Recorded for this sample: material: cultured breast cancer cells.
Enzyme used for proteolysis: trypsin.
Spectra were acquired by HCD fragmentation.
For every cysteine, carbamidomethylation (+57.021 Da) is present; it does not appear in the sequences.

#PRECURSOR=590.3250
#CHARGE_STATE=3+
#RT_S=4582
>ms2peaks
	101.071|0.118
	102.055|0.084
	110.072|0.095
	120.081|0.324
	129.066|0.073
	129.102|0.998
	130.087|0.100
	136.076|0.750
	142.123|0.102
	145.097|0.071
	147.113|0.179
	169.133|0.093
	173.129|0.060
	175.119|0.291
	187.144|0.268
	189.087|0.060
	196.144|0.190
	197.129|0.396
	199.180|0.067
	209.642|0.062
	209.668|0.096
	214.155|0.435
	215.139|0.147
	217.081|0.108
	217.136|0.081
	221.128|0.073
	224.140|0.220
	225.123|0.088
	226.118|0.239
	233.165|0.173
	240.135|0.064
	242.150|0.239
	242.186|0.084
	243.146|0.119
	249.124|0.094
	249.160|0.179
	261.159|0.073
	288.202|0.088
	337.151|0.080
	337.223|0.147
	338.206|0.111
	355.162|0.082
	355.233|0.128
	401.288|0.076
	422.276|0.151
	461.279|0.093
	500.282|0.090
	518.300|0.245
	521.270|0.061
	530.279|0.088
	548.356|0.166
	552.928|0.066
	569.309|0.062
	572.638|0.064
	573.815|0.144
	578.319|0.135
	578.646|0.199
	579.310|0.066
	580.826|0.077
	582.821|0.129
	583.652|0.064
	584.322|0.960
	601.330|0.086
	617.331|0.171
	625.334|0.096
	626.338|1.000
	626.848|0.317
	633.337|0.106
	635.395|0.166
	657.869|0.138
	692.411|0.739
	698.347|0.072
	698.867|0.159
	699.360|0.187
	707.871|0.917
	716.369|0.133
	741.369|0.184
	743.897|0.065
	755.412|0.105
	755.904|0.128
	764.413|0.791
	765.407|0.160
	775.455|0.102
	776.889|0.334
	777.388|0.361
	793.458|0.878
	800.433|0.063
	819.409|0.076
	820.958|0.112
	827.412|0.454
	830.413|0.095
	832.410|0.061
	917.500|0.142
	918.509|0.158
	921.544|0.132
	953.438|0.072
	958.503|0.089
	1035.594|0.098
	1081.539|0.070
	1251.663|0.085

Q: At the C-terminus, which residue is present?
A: Residue: arginine (R).

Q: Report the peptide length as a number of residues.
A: Peptide length = 15 residues.

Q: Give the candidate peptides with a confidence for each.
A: QLLYSENKTGSFLIR
How sure: 99%
Alternatives: n/a

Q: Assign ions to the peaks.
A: 626.338 y11++ | 584.322 p-H2O+++ | 707.871 y12++ | 793.458 y7+ | 764.413 y13++ | 136.076 immonium Y | 692.411 y6+ | 214.155 a2+ | 120.081 immonium F | 175.119 y1+ | 518.300 b4+ | 242.150 b2+ | 224.140 b2-H2O+ | 699.360 y12-NH3++ | 233.165 internal-FL-CO | 617.331 y11-H2O++ | 635.395 y5+ | 548.356 y4+ | 698.867 y12-H2O++ | 337.223 b3-H2O+ | 573.815 y10-H2O++ | 716.369 b6-H2O+ | 921.544 y8+ | 582.821 y10++ | 355.233 b3+ | 755.904 y13-NH3++ | 243.146 internal-NK | 101.071 a1+ | 820.958 y14++ | 338.206 b3-NH3+ | 217.081 internal-SE | 755.412 y13-H2O++ | 775.455 y7-H2O+ | 1035.594 y9+ | 830.413 b7-H2O+ | 461.279 y8++ | 500.282 b4-H2O+ | 958.503 b8-H2O+ | 225.123 b2-NH3+ | 288.202 y2+ | 530.279 b9-H2O++ | 1251.663 y11+ | 102.055 immonium E | 401.288 y3+ | 261.159 internal-FL | 189.087 internal-SE-CO

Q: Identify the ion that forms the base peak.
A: The peak at m/z 626.338 belongs to y11++, i.e. the last 11 residues (SENKTGSFLIR), charge 2+.